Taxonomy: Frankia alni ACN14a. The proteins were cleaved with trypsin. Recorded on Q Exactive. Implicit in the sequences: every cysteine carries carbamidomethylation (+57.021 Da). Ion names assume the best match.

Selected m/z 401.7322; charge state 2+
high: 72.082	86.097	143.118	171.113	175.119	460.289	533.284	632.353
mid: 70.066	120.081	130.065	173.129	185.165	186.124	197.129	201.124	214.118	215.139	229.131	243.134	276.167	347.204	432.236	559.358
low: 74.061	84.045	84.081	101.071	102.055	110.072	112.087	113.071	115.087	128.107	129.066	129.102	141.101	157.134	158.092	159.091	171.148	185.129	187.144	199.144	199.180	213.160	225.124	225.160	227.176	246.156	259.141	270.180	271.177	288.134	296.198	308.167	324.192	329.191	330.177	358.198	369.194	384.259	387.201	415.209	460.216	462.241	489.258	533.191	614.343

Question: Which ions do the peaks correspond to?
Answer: 175.119 -> y1+ +R; 246.156 -> y2+ +A; 432.236 -> y3+ +W; 533.284 -> y4+ +T; 632.353 -> y5+ +V; 171.113 -> b2+ +AV; 270.180 -> b3+ +V; 158.092 -> y1-NH3+; 229.131 -> y2-NH3+; 415.209 -> y3-NH3+; 614.343 -> y5-H2O+; 308.167 -> y5-NH3++; 143.118 -> a2+; 171.148 -> int(VV-CO); 173.129 -> int(VT-CO); 199.144 -> int(VV); 201.124 -> int(VT); 288.134 -> int(TW); 369.194 -> int(VTW-H2O); 387.201 -> int(VTW); 72.082 -> immonium V; 74.061 -> immonium T; 112.087 -> immonium R-NH3; 159.091 -> immonium W

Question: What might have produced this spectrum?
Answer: AVVTWAR
Estimated probability: 99%
Other candidates: none

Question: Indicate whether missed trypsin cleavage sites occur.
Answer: None were missed.

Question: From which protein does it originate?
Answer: Aminotransferase (dapC, Q0RCS6), residues 161 to 167.